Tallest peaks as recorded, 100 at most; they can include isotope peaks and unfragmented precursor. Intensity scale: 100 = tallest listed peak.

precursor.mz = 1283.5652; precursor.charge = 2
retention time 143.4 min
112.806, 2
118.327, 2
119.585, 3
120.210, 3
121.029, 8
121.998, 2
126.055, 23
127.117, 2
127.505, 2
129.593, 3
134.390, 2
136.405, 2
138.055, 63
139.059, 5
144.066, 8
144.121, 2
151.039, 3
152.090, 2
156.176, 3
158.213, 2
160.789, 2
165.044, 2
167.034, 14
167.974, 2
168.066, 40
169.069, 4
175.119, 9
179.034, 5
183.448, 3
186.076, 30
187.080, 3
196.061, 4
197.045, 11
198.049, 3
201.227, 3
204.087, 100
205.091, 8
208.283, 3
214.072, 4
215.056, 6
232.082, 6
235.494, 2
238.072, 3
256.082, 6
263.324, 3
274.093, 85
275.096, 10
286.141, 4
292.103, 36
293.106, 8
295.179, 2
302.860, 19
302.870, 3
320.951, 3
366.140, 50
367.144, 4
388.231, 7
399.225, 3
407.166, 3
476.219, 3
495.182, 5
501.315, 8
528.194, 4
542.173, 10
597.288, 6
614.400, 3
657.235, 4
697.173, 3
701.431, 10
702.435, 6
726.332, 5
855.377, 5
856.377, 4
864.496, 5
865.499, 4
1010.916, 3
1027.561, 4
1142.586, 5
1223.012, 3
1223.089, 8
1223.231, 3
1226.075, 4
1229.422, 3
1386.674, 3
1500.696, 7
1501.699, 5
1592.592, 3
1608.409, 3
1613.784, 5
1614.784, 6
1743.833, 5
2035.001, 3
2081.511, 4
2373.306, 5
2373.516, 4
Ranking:
1. (ac)-ATALS(ph)EEELDNEDYYSLLNVR, 0.90
PTMs: acetylation on the N-terminus and phosphorylation on S5
Theoretical neutral mass: 2565.1160 Da
Matched intensity: 13%
Backbone bonds with an ion: 12 of 20
Protein match: DnaJ homolog subfamily C member 11 (DNAJC11, Q9NVH1)
Position in protein: 2-22
Species: Homo sapiens
Order taken from the database: A1-A3, S5-E8, D10-E12, N19-V20
Assigned peaks:
175.119  y1
286.141  b3
388.231  y3
399.225  b4
501.315  y4
597.288  b6-H3PO4
614.400  y5
701.431  y6
702.435  y6 13C
726.332  b7-H3PO4
855.377  b8-H3PO4
856.377  b8-H3PO4 13C
864.496  y7
865.499  y7 13C
1027.561  y8
1142.586  y9
1500.696  y12
1501.699  y12 13C
1613.784  y13
1614.784  y13 13C

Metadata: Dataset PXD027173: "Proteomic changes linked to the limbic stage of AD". This one is from Homo sapiens. Experimental condition: material: brain tissue, entorhinal cortex; clinical group: Alzheimer's disease (Braak stage III-IV); extract: Fe(III)-IMAC phosphopeptide enrichment. Proteolysis: trypsin. Fragmentation: HCD; instrument: Q Exactive HF.